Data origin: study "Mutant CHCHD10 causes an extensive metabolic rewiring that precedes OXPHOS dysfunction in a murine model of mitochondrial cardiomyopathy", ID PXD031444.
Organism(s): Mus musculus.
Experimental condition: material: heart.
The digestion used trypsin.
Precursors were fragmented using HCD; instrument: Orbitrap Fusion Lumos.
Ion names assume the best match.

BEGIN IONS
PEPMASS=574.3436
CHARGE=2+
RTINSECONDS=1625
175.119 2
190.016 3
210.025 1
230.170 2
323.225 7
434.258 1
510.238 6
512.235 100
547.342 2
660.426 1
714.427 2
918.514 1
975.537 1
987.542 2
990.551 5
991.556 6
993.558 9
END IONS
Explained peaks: 175.119 -> y1, 434.258 -> b1, 547.342 -> b2, 660.426 -> b3, 714.427 -> y6
Best candidate: [TMTpro]-ELINQAR
Reliability: 90%
Modifications: a TMTpro tag on the N-terminus
Chemical formula: C43[13C]7H87N13[15N]2O15
Monoisotopic mass: 1146.6682 Da
Matched intensity: 6%
Bonds covered: 4 of 6
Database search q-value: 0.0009
Protein match: Laminin subunit alpha-2 (Lama2, Q60675)
Protein's organism: Mus musculus
Neutral mass: 1146.673 Da